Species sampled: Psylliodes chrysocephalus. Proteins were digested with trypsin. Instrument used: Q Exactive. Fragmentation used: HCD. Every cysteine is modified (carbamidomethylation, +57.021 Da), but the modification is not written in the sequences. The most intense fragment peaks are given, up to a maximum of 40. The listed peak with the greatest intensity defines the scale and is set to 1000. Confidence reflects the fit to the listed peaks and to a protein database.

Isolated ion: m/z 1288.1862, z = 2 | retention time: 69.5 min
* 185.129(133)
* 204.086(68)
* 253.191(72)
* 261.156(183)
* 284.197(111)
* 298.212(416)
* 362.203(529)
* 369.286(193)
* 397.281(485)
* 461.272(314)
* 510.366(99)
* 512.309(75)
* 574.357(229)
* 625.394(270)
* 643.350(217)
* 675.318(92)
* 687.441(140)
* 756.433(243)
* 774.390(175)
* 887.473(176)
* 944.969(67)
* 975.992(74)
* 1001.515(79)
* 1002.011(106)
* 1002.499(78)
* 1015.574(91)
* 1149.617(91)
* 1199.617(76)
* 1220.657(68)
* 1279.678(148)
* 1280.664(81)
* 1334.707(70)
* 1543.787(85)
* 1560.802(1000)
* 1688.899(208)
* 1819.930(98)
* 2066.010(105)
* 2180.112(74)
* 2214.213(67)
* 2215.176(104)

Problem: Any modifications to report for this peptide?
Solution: No, none to report.

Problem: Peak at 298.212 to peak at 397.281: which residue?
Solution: The spacing comes out at 99.069. That corresponds to valine (V), residue mass 99.068.

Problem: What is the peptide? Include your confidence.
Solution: {"IALVIDMMKPENAGNYQLLVTNK": 0.99}

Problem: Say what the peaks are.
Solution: 1560.802 y14, 362.203 y3, 397.281 b4, 298.212 b3, 461.272 y4, 625.394 b6, 756.433 b7, 574.357 y5, 1688.899 y15, 369.286 a4, 261.156 y2, 887.473 b8, 1279.678 precursor-NH3 2+, 687.441 y6, 185.129 b2, 284.197 int(ALV), 1002.011 b18 2+ iso1, 2066.010 y18, 510.366 b5, 1819.930 y16, 1149.617 y10, 1015.574 b9, 1543.787 y14-NH3, 1001.515 b18 2+, 975.992 y17 2+, 1334.707 y12, 1220.657 y11, 944.969 b17 2+